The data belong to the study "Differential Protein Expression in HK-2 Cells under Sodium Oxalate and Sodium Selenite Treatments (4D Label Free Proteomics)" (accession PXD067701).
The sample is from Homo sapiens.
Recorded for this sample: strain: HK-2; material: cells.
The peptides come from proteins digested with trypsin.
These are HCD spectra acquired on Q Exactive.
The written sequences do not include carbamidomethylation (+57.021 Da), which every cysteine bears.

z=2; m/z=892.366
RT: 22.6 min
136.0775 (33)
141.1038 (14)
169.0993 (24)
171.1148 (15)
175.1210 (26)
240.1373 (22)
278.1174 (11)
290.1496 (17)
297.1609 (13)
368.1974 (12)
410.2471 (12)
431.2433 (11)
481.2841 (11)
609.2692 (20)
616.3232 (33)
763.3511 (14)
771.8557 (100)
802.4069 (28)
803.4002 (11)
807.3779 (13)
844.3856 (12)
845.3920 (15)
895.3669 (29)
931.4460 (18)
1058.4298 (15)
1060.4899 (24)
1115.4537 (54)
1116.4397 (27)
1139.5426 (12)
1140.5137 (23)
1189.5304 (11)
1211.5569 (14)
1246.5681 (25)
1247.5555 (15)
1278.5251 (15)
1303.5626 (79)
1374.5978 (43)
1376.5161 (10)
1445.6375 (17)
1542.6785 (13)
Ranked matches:
1. GGYNNYGYGNDGFDDR (confidence 99%)
Mods: none
Theoretical neutral mass: 1782.6870 Da
Matched intensity: 24%
Cleavages seen: 8 of 15
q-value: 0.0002
Source protein: Heterogeneous nuclear ribonucleoprotein H3 (HNRNPH3, P31942)
Neutral mass: 1782.717 Da
Annotation: 136.0775 is Imm-Y | 175.1210 is y1 | 278.1174 is b3 | 290.1496 is y2 | 609.2692 is y5 | 895.3669 is y8 | 1058.4298 is y9 | 1115.4537 is y10 | 1278.5251 is y11